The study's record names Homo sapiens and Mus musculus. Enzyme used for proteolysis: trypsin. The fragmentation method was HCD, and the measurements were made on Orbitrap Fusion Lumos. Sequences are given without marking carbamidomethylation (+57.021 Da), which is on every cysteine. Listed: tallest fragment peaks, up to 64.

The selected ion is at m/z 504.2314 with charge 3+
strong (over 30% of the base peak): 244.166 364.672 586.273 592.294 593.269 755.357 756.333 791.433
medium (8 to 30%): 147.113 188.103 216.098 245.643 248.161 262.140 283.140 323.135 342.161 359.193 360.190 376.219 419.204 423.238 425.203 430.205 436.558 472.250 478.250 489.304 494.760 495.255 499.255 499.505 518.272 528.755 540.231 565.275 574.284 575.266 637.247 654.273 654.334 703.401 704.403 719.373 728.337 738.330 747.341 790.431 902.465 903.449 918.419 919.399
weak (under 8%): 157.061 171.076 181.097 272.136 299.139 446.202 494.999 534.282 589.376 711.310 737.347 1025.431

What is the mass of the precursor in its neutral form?
1509.672 Da, i.e. (m/z − 1.00728) × 3.

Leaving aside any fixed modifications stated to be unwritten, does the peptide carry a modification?
Nope.

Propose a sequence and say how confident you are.
DGRTYYYNTETK
Match confidence: 0.99

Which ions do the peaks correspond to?
b6 (756.333), y5 (592.294), b5 (593.269), y6 (755.357), y4 (478.250), a6 (728.337), y2 (248.161), y1 (147.113), a5 (565.275), b7 (919.399), y5-H2O (574.284), y7 (918.419), b4 (430.205), y3-H2O (359.193), y6-H2O (737.347)